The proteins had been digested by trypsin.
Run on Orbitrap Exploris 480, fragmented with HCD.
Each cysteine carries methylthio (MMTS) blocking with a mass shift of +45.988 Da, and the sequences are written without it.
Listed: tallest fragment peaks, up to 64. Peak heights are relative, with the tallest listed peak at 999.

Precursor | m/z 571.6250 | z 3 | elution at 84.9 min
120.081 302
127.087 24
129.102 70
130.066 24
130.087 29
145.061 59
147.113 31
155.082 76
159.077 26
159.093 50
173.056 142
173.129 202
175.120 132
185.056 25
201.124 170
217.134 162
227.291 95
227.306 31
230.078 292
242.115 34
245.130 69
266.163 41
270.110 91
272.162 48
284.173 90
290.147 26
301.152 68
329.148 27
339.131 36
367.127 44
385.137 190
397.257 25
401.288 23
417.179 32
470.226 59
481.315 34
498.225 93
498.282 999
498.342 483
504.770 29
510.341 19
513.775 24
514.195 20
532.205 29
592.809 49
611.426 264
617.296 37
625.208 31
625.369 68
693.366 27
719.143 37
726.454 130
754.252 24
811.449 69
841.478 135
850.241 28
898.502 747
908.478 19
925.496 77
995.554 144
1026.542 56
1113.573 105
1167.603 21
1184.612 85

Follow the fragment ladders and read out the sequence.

Precursor record: m/z 571.6250 | charge 3+ | neutral mass 1711.853 Da.

Here is the y series, read from the C-terminus and starting from water plus a proton (19.018):
y1 147.113: +128.095 = K
y2 284.173: +137.060 = H
y3 397.257: +113.084 = L/I
y4 510.341: +113.084 = L/I
y5 625.369: +115.028 = D
y6 811.449: +186.080 = W
y7 925.496: +114.047 = N
y8 1026.542: +101.046 = T
y9 1113.573: +87.031 = S
y10 1184.612: +71.039 = A
Delta mass, final y ion to intact peptide (MH+): 528.25 = residues not identified by this step

b fragments, read from the N-terminus, starting with one proton (1.007):
b2 173.056: +172.049 = a gap that could be D + G
b3 230.078: +57.022 = G
b4 329.148: +99.070 = V

Between the cleavages of b 329.148 and y 1184.612, by the precursor mass: 200.11 = a gap that could be L/I + S, or T + V

The steps fix <172.049>GV<200.11>ASTNWDLLHK, where a mass stands for residues that they leave open. Leu and Ile weigh the same, so both are written L.

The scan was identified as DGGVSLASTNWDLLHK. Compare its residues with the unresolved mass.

172.049: DG, 172.048 by calculation
200.11: SL, 200.116 by calculation
Calculated mass 1711.853 Da; observed 1711.853 Da.

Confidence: almost certain, 99%
Ion assignments: 147.11 = y1+; 284.17 = y2+; 397.26 = y3+; 510.34 = y4+; 625.37 = y5+; 811.45 = y6+; 925.50 = y7+; 1026.54 = y8+; 513.78 = y8++; 1113.57 = y9+; 1184.61 = y10+; 592.81 = y10++; 173.06 = b2+; 230.08 = b3+; 329.15 = b4+; 129.10 = y1-H2O+; 130.09 = y1-NH3+; 266.16 = y2-H2O+; 504.77 = y8-H2O++; 145.06 = a2+; 301.15 = a4+; 272.16 = internal-SLA; 159.09 = immonium W